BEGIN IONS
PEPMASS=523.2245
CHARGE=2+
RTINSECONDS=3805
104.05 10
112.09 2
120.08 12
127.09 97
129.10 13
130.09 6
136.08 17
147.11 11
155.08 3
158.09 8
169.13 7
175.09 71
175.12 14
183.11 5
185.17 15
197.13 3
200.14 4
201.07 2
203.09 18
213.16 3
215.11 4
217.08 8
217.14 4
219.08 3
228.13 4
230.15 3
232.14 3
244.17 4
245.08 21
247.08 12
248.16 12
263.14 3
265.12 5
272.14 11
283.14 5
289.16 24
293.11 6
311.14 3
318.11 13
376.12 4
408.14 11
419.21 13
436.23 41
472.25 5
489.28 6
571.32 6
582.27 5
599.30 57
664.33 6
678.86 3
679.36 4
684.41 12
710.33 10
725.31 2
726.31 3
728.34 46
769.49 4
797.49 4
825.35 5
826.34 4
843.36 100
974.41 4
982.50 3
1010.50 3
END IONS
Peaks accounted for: 175.12 = y1, 232.14 = y2, 289.16 = y3, 436.23 = y4, 599.30 = y5, 728.34 = y6, 843.36 = y7, 974.41 = y8, 203.09 = b2, 318.11 = b3, 158.09 = y1-17, 215.11 = y2-17, 272.14 = y3-17, 419.21 = y4-17, 582.27 = y5-17, 710.33 = y6-18, 825.35 = y7-18, 826.34 = y7-17, 175.09 = a2, 217.08 = internal DE-28, 219.08 = internal MD-28, 245.08 = internal DE, 247.08 = internal MD, 265.12 = internal EY-28, 283.14 = internal YF-28, 293.11 = internal EY, 311.14 = internal YF, 376.12 = internal MDE, 408.14 = internal DEY, 104.05 = imm(M), 112.09 = imm(R-17), 120.08 = imm(F), 136.08 = imm(Y)
Shortlist:
- AMDEYFGGR: 0.99
Chemical formula: C45H64N12O15S | Precursor mass error: +0.9 ppm | Matched intensity: 69% | Bond coverage: 8 of 8 | From protein: Small ribosomal subunit protein uS9 (rpsI, Q8RGG8) | Organism: Fusobacterium nucleatum | Measured neutral mass: 1044.434 Da

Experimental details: Sample species: Fusobacterium nucleatum subsp. nucleatum ATCC 23726. Gel band excision with in-gel trypsin digestion, or reduction/alkylation, acetone precipitation, Lys-C/trypsin digestion of total protein; nanoLC-MS/MS on Orbitrap Fusion ETD with EASY-nLC 1000; MaxQuant label-free quantification. Protease used: trypsin. Spectra were recorded on Orbitrap Fusion using HCD fragmentation.